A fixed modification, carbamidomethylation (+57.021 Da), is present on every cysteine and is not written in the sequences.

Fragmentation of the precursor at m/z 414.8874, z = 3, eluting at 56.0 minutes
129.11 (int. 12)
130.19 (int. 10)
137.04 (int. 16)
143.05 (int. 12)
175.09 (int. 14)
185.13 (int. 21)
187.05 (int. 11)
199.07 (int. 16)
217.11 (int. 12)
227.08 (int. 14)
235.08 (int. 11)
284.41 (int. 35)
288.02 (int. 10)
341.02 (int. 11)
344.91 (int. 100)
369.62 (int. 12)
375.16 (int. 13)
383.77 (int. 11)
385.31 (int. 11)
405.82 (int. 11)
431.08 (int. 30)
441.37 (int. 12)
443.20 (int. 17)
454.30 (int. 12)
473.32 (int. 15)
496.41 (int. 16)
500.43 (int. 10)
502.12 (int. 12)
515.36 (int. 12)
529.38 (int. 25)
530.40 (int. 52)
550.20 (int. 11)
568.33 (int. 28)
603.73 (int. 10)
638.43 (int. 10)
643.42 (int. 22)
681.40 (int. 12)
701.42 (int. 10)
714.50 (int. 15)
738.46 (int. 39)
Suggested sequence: IEDFGLHFVR[Label:13C(6)15N(4)]
Confidence: high, 99%
Modifications: a heavy SILAC label on R10
Chemical formula: C52[13C]6H85N11[15N]4O15
Calculated mass: 1241.6432 Da
Mass error: -2.3 ppm
Explained intensity: 21%
Bonds covered: 5 of 9
Measured neutral mass: 1241.640 Da
Residues whose order the peaks leave open: I1-D3, H7-V9
Interpreted peaks: y1+ 185.13, y2+ or y4++ 284.41, y7++ 443.20, y4+ 568.33, y5+ 681.40, y6+ 738.46

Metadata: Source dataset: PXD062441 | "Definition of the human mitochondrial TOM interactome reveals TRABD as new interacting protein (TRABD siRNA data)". The specimen is from Homo sapiens. Conditions of this sample: strain: HEK293 Flp-In T-REx; material: whole cell lysate; medium: SILAC DMEM high glucose with 10% dialyzed FBS; time: 72 h after siRNA transfection; silac mix: TRABD siRNA versus non-targeting siRNA. Cleavage enzyme: trypsin. Precursors were fragmented using HCD; instrument: Orbitrap Ascend. The fragment scans are low resolution (about ±0.5 m/z).